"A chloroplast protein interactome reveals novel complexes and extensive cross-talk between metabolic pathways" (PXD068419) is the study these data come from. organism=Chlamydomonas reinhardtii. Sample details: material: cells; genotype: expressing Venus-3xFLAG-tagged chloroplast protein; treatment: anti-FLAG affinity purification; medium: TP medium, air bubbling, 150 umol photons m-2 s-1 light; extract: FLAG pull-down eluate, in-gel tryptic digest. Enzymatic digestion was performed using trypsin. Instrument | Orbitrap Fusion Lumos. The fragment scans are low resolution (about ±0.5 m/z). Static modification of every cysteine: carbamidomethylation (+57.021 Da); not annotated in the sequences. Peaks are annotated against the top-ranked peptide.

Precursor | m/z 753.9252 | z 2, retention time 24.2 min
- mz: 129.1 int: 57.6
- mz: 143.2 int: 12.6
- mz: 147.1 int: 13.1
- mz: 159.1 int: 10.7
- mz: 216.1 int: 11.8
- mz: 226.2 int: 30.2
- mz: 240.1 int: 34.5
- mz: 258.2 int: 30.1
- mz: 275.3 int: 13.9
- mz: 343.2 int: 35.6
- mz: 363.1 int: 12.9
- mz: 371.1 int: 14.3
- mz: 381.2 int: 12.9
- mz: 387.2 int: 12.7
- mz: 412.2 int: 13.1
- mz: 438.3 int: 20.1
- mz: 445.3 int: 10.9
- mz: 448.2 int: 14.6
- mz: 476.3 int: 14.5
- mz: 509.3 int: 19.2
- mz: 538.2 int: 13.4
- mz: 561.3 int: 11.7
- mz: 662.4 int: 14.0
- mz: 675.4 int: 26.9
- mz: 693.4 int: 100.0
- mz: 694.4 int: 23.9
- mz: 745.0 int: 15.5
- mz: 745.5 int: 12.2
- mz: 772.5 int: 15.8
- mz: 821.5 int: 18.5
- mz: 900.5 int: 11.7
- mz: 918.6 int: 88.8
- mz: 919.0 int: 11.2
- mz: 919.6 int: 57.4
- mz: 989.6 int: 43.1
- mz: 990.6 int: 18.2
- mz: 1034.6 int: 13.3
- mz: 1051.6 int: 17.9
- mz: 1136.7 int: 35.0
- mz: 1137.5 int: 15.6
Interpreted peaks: [(147.1, "y1 +K"), (381.2, "y3 +PH"), (438.3, "y4 +G"), (509.3, "y5 +A"), (693.4, "y7 +PS"), (821.5, "y8 +K"), (918.6, "y9 +P"), (989.6, "y10 +A"), (1136.7, "y11 +F"), (258.2, "b3 +LSG"), (371.1, "b4 +I"), (129.1, "y1-H2O"), (675.4, "y7-H2O"), (900.5, "y9-H2O"), (240.1, "b3-H2O"), (1051.6, "b11-H2O"), (343.2, "a4"), (561.3, "a6"), (745.0, "precursor-H2O^2"), (694.4, "y7 M+1"), (990.6, "y10 M+1")]
Best candidate: LSGIFAPKPSAGPHK
Reliability: high
Calculated monoisotopic mass: 1505.8354 Da
Precursor mass error: +0.3 ppm
Intensity explained: 68%
Bonds covered: 10 of 14
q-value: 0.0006
Organism: Chlamydomonas reinhardtii